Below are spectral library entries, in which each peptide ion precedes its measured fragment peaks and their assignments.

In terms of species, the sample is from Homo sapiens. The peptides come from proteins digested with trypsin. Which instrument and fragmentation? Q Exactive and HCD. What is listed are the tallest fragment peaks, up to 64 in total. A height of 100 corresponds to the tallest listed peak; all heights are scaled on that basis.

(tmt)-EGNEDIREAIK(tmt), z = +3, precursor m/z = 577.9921
175.119|2
176.159|1
188.160|2
230.170|29 whole tag
248.180|5
253.166|5
269.125|1
273.212|15
331.218|4 a1
359.212|7 b1
370.229|7
376.276|25 y1
381.165|8
382.209|1
414.761|1 y5-NH3^2+
416.232|1 b2
423.274|1 y5^2+
452.201|3
453.246|1
479.314|3
479.816|100 y6^2+
484.810|1
487.308|2
489.360|7 y2
502.285|1 a3
504.334|10
511.239|6
521.223|6
530.276|7 b3
537.336|1
539.233|2
555.359|1
560.397|9 y3
586.790|1 b8^2+
601.366|1
617.421|5
622.311|1 b9^2+
631.324|3 a4
659.321|6 b4
687.382|4 y10^2+
689.441|10 y4
702.360|6
704.451|4
756.334|2 b5-H2O
757.321|1 b5-NH3
774.347|54 b5
775.490|5
778.915|1
779.417|3
780.414|3
783.474|1
784.471|1
787.419|5
787.923|15
800.499|4
801.498|10
804.508|8
828.515|4 y5-NH3
887.436|1 b6
996.514|3
1417.712|4
1422.734|2
1424.739|1
1569.245|1
Assignment confidence: 99%

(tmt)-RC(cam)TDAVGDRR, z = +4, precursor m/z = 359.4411
124.039|7
141.066|27
143.118|6
155.081|3
158.092|9 y1-NH3
159.076|34
166.114|27 y2^2+
175.119|46 y1
183.076|2
187.071|25
193.639|3 b1^2+
202.644|2
205.639|11
219.636|6
230.133|6
230.170|19 whole tag
244.092|8
247.196|3
248.180|12
259.657|8
271.176|7
272.172|2
273.653|2 b2^2+
282.660|12
288.203|100
290.497|3
301.208|13
301.672|8 y5^2+
310.182|9
314.193|10 y2-NH3
329.181|3
331.220|3 y2
332.692|2
333.184|13
336.701|2
337.190|40 y6^2+
343.218|3
344.249|2
345.700|16
347.167|2
369.245|7
376.275|7
381.692|48 b4^2+
383.215|5
386.271|3 b1
394.704|6 y7^2+
395.199|2
403.211|6
410.271|8
417.210|7 b5^2+
427.211|2
429.222|2 y3-NH3
438.266|20
443.235|3
460.251|12
482.284|2
486.241|17 y4-NH3
517.273|8
529.275|5 b2-NH3
531.289|38
539.307|12
608.264|2
745.350|2 b4-NH3
1432.877|2
Assignment confidence: 99%

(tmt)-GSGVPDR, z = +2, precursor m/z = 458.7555
124.040|16
136.075|7
141.066|5
145.061|3
149.045|4
158.092|15 y1-NH3
167.055|7
173.056|14
175.119|100 y1
181.097|2
185.056|3
185.092|5
188.037|6
188.160|5
213.087|11
225.043|12
230.077|16
230.114|9
230.170|46 whole tag
239.095|6
248.181|17
255.108|4
256.093|2
267.109|21
273.119|9 y2-NH3
285.118|2
287.192|2 b1
299.062|10
309.156|2
311.691|5
313.115|2
327.165|8
335.229|4
340.202|8
345.191|4
346.229|5 a2
352.161|2
353.145|2
370.172|39 y3-NH3
374.224|9 b2
376.276|69
386.260|4
386.713|5
387.197|11 y3
415.244|2
417.221|6
431.245|47 b3
463.308|5
473.291|6
502.319|57 a4
530.314|54 b4
539.339|50
549.324|8
630.321|2 y6
670.408|2
679.398|5
687.343|11
741.357|2
742.395|26 b6
744.363|4
758.383|8
759.376|34
761.389|23
762.387|32
Assignment confidence: 90%

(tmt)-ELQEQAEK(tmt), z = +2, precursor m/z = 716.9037
173.149|2
175.156|3
186.153|7
188.160|9
230.170|100 whole tag
242.149|3 int LQ
248.181|4
329.145|2 int EQA
331.218|34 a1
359.212|62 b1
369.229|2
371.192|2 int LQE
376.275|44 y1
433.297|11
444.302|11 a2
472.296|30 b2
489.323|4
492.650|2
505.319|24 y2
562.335|3
572.360|8 a3
576.354|26 y3
590.274|2
592.295|2
600.355|24 b3
639.826|2
686.403|3 y4-H2O
687.388|8 y4-NH3
692.387|3
701.404|13 a4
704.412|16 y4
707.902|3 prec-H2O^2+
708.394|13 prec-NH3^2+
713.776|2
729.396|30 b4
746.424|4
762.420|7
767.363|3
796.744|2
815.456|3
829.461|3 a5
832.450|2
833.459|22 y5
838.397|4
857.459|24 b5
900.501|2 a6
909.490|3
928.491|15 b6
943.505|2 y6-H2O
944.490|8 y6-NH3
954.919|2
961.522|15 y6
1057.537|15 b7
1074.601|18 y7
1075.554|4
1139.744|2
1203.643|10
1232.864|2
1258.660|10
1261.655|4
1274.674|10
1275.681|44
1276.680|45
1409.574|2
Assignment confidence: 99%

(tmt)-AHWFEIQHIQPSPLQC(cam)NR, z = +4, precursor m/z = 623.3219
120.081|80 F immonium
124.087|30
159.092|55 W immonium
175.119|24 y1
216.154|20
221.128|9
230.170|73 whole tag
248.160|9
248.181|79
253.093|12
301.207|14 b1
312.677|8 b3^2+
343.254|24
362.260|100
365.238|11
376.275|43
393.233|24
413.253|13
438.266|30 b2
442.247|33
450.731|30 b5^2+
451.591|12
451.924|15
458.264|12
462.754|19
470.758|58
475.344|77
487.307|27
489.003|9
503.285|18
505.320|16
507.272|11 b6^2+
513.302|15
515.302|11
519.811|73
527.304|28
569.842|15
571.300|9 b7^2+
577.251|9 y4
583.843|19
603.369|9
604.332|8
619.375|14
619.874|37
625.361|12
651.337|13
691.383|9
703.382|9
723.460|9
731.415|10
732.412|39
733.403|14
741.401|13
756.918|10
757.421|14
768.419|9
776.924|22
787.386|28 y6
821.440|9
821.943|15
850.455|13
900.458|11 b5
971.473|23 y8
1141.602|10 b7
Assignment confidence: 99%